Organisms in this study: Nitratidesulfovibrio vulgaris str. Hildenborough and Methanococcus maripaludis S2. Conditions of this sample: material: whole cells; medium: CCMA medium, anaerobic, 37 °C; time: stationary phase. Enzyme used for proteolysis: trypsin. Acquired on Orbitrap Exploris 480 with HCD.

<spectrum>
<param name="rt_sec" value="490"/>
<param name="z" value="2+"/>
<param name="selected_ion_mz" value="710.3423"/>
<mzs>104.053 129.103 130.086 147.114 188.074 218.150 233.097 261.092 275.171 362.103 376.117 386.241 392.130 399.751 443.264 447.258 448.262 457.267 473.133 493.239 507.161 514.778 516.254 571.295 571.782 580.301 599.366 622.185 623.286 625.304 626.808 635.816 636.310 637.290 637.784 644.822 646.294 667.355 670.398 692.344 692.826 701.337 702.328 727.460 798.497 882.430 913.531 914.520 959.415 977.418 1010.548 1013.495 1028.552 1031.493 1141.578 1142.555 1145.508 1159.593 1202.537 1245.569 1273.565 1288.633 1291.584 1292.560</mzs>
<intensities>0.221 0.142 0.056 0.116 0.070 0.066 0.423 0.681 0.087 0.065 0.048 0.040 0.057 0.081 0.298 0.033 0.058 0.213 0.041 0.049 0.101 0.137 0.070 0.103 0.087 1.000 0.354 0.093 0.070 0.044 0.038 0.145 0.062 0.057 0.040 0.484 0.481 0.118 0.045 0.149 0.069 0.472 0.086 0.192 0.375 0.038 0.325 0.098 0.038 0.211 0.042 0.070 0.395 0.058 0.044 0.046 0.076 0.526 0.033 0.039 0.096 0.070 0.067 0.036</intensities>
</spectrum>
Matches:
  MEMDDAKRPAGAK | very high
Modified residues: none
Error: +3.8 ppm
Matched intensity: 82%
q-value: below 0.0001
From protein: Anthranilate synthase, component I (DVU_0465, Q72EV3)
Position in protein: 1-13
Protein's organism: Nitratidesulfovibrio vulgaris
Order not fixed by the main ion series: P9-A10
Ion assignments:
imm. M	104.053
y1-H2O	129.103
y1-NH3	130.086
y1	147.114
y2	218.150
a2	233.097
b2	261.092
y3	275.171
internal MDD	362.103
internal EMD	376.117
b3	392.130
y8^2+	399.751
y5	443.264
y9-H2O^2+	448.262
y9^2+	457.267
b4	507.161
y10^2+	514.778
y11-H2O^2+	571.295
y11-NH3^2+	571.782
y11^2+	580.301
y6	599.366
b5	622.185
y12-H2O^2+	635.816
y12-NH3^2+	636.310
b12^2+	637.290
y12^2+	644.822
precursor-H2O^2+	701.337
y7	727.460
y8	798.497
y9	913.531
b8-H2O	959.415
b8	977.418
y10-H2O	1010.548
y10	1028.552
y11-H2O	1141.578
y11-NH3	1142.555
b10	1145.508
y11	1159.593
b11	1202.537
a12	1245.569
b12	1273.565
y12	1288.633